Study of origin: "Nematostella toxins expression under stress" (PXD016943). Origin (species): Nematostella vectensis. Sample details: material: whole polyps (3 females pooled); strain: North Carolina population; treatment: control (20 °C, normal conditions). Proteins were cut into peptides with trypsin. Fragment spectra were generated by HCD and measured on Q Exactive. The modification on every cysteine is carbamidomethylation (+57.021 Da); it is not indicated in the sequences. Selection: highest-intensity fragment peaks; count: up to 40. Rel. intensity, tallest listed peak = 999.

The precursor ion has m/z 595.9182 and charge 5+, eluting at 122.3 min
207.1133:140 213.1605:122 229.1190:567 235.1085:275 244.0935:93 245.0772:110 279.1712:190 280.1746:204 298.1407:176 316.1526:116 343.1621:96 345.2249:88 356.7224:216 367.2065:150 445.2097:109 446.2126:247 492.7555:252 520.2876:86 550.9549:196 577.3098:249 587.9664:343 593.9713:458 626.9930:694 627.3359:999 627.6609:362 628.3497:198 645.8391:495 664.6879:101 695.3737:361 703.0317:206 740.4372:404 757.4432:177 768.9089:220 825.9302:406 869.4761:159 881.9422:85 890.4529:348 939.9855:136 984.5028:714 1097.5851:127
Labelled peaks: 345.2249 = y3 +GIR, 520.2876 = y10^2+, 577.3098 = y11^2+ +N, 645.8391 = y12^2+ +H, 695.3737 = y13^2+ +V, 768.9089 = y14^2+ +F, 825.9302 = y15^2+ +N, 550.9549 = y15^3+, 890.4529 = y16^2+ +E, 593.9713 = y16^3+, 939.9855 = y17^2+ +V, 626.9930 = y17^3+, 664.6879 = y18^3+ +I, 703.0317 = y19^3+ +D, 213.1605 = b2 +VL, 740.4372 = b6, 869.4761 = b7 +E, 984.5028 = b8 +D, 492.7555 = b8^2+, 1097.5851 = b9 +I, 881.9422 = y16-NH3^2+, 229.1190 = internal DI, 244.0935 = internal EN, 245.0772 = internal ED, 343.1621 = internal VEN
Proposed peptide: VLREELEDIVENFVHNGPRPASEGIR
Probability correct: 99%
Modifications: none
Calculated monoisotopic mass: 2974.5261 Da
Precursor error: +9.6 ppm
Cleavages seen: 13 of 25
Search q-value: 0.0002
Organism: Nematostella vectensis
Measured neutral mass: 2974.555 Da
Residues the ladder does not order: V1-L2, R3-L6, G17-E23, G24-R26